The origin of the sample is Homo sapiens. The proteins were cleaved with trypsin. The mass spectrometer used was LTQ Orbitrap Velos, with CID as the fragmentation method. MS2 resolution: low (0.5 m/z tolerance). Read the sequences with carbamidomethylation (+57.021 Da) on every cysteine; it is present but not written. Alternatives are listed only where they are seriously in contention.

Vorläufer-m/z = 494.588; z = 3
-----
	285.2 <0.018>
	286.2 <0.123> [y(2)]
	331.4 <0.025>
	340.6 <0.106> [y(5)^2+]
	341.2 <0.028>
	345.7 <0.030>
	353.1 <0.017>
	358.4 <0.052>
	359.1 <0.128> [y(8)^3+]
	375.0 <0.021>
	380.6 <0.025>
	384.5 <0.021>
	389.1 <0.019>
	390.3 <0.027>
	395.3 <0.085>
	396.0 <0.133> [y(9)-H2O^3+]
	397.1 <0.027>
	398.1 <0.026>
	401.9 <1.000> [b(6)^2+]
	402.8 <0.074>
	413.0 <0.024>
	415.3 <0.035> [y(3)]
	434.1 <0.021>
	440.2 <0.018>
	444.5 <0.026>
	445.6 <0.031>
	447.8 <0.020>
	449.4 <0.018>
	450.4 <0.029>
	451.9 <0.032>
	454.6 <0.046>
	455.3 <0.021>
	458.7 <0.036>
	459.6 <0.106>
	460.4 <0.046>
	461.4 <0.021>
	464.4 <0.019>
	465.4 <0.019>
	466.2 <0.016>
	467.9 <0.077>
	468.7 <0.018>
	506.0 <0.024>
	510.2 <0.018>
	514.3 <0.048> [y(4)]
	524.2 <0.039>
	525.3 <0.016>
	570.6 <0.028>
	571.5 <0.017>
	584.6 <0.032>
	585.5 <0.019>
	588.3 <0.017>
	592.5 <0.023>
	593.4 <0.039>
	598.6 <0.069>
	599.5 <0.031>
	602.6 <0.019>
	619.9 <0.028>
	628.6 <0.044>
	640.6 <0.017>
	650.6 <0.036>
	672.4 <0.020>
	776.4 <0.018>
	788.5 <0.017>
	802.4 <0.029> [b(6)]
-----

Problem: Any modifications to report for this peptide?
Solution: Modified: yes (a heavy SILAC label on R4, a heavy SILAC label on R7 and a heavy SILAC label on R11).

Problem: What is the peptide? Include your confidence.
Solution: YDER(+10)IDR(+10)VETR(+10), probability 0.95

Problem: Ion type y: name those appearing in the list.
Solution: y2, y3, y4, y5 and y8.

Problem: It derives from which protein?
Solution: Cytoplasmic dynein 1 heavy chain 1 (DYNC1H1, Q14204), residues 553 to 563.

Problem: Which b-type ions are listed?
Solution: b6.